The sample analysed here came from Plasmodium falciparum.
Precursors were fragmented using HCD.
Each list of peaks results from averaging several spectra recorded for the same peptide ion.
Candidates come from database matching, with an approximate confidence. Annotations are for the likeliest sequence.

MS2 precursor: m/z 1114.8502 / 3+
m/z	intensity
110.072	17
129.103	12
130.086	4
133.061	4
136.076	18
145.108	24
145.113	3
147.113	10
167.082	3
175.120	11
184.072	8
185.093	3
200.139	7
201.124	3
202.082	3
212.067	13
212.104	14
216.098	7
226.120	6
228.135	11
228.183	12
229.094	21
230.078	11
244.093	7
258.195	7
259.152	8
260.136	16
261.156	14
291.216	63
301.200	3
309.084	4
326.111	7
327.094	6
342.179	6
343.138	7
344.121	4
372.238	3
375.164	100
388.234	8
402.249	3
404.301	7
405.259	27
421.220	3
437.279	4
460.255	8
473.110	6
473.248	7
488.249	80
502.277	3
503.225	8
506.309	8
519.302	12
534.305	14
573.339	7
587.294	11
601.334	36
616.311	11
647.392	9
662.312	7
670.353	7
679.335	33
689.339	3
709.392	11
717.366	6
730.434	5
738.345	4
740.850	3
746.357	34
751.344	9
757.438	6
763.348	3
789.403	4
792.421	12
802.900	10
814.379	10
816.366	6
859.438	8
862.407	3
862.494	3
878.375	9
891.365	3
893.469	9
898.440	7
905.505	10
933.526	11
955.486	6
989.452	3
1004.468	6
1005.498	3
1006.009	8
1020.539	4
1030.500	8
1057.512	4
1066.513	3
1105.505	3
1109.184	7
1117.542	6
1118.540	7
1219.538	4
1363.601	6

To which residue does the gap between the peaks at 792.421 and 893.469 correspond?
The residue mass of threonine (T) is 101.048, which matches the gap of 101.048.

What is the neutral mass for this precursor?
From (m/z − 1.00728) × 3 we get 3341.529 Da.

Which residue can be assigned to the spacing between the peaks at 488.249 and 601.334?
The match is leucine or isoleucine (L/I): gap 113.085, residue mass 113.084.

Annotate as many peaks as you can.
145.108 whole tag | 202.082 int. ND-CO | 229.094 int. NN | 230.078 int. ND | 260.136 b1+ | 291.216 y1+ | 343.138 int. NNN | 344.121 int. NND | 375.164 b2+ | 388.234 y2-NH3+ | 405.259 y2+ | 460.255 a3+ | 488.249 b3+ | 502.277 y3-NH3+ | 519.302 y3+ | 573.339 a4+ | 601.334 b4+ | 616.311 int. NNK(itraq4)D | 662.312 y4-NH3+ | 679.335 y4+ | 746.357 b10++ | 792.421 y5+ | 802.900 b11++ | 859.438 b12++ | 893.469 y6+ | 989.452 b7+ | 1105.505 y8-H2O+ | 1109.184 p-NH3+++

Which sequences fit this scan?
(itraq4)-DDIIC(cam)NNK(itraq4)DDIIC(cam)NNNDDTIC(cam)NNK(itraq4)
Match confidence: 0.99

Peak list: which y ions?
y1, y2, y3, y4, y5 and y6.

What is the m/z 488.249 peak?
The peak at m/z 488.249 is assigned to b3+, which represents the first 3 residues (DDI), charge 1+.

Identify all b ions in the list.
b1, b2, b3, b4, b7, b10, b11 and b12.